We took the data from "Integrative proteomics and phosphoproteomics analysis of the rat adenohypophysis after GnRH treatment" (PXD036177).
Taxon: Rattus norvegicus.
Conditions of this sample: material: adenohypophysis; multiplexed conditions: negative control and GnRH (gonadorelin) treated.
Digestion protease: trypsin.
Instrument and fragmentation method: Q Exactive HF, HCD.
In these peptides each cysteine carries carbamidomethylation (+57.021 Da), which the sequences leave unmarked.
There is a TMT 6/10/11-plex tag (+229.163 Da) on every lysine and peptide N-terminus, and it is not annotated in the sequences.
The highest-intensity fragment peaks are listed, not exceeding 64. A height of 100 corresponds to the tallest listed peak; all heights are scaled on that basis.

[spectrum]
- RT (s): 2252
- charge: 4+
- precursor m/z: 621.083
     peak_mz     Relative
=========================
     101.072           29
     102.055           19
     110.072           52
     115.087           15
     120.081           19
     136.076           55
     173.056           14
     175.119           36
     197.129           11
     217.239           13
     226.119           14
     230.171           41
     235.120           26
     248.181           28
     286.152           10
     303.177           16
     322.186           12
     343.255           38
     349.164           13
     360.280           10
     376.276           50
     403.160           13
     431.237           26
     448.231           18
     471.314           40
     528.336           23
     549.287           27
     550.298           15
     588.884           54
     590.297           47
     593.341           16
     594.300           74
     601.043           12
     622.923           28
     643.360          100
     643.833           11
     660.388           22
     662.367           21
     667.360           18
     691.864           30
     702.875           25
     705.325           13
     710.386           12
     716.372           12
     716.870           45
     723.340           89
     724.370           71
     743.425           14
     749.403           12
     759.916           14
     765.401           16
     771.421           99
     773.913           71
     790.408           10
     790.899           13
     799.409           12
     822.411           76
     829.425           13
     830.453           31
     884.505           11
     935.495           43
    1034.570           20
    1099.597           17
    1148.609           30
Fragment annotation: 643.360 (b4+); 771.421 (b5+); 723.340 (y5+); 822.411 (y6+); 594.300 (y4+); 773.913 (b12++); 136.076 (imm(Y)); 110.072 (imm(H)); 935.495 (y7+); 230.171 (tag ion); 471.314 (b2+); 343.255 (b1+); 175.119 (y1+); 830.453 (b13++); 691.864 (y11++); 1148.609 (y9+); 101.072 (imm(Q)); 431.237 (y3+); 235.120 (internal PH); 528.336 (b3+); 660.388 (internal PHNVLV); 1034.570 (y8+); 102.055 (imm(E)); 448.231 (internal PHNV); 667.360 (b10++); 1099.597 (b8+); 303.177 (y2+); 765.401 (b12-NH3++); 743.425 (a5+); 173.056 (internal GD); 790.899 (y13-NH3++); 349.164 (internal PHN); 799.409 (y13++); 884.505 (b6+); 286.152 (y2-NH3+); 790.408 (y13-H2O++)
Likeliest peptide: LQGDQINTPHNVLVEYQQR (99%)
Theoretical neutral mass: 2480.2975 Da
Share of listed intensity explained: 66%
Bond coverage: 16 of 18
Observed mass: 2480.303 Da